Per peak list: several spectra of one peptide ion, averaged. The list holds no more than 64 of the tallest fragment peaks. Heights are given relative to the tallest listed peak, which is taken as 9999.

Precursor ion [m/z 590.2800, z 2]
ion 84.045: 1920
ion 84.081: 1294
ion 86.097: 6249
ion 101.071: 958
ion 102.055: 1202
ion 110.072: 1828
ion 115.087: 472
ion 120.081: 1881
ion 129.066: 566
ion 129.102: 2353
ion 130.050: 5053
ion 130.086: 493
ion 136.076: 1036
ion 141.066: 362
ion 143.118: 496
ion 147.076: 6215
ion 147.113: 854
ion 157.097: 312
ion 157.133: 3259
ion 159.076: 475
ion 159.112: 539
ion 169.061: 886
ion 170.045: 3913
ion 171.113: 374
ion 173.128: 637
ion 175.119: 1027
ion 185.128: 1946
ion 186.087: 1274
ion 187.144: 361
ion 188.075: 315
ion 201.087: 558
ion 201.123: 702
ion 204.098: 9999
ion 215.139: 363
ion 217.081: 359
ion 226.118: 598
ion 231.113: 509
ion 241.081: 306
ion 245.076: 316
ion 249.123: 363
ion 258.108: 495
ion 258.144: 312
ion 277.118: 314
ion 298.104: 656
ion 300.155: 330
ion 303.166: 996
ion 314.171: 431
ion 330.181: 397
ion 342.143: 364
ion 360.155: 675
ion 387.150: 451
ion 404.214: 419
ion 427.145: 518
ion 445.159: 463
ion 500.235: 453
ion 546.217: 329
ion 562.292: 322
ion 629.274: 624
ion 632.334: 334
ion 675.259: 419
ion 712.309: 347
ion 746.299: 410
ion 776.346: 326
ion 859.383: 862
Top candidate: LAEGEEFTVGQ [99%]
Chemical formula: C51H78N12O20
Explained intensity: 71%
Backbone bonds with an ion: 8 of 10
Protein's organism: Escherichia coli
Residues the ladder does not order: L1-A2, G4-E5
Explained peaks: 84.045: E-H2O immonium; 86.097: L/I immonium; 101.071: Q immonium; 102.055: E immonium; 120.081: F immonium; 129.066: y1-H2O+; 129.102: VG-CO internal; 130.050: y1-NH3+; 147.076: y1+; 157.097: VG internal; 157.133: a2+; 173.128: TV-CO internal; 185.128: b2+; 186.087: y2-H2O+; 201.087: AE internal; 201.123: TV internal; 204.098: y2+; 231.113: FT-H2O internal; 249.123: FT internal; 258.108: AEG internal; 258.144: TVG internal; 277.118: EF internal; 303.166: y3+; 314.171: b3+; 387.150: AEGE internal; 404.214: y4+; 445.159: EGEE internal; 500.235: b5+; 629.274: b6+; 776.346: b7+; 859.383: b8-H2O+

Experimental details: Sampled organism(s): Escherichia coli. The technique used to fragment the peptides was HCD.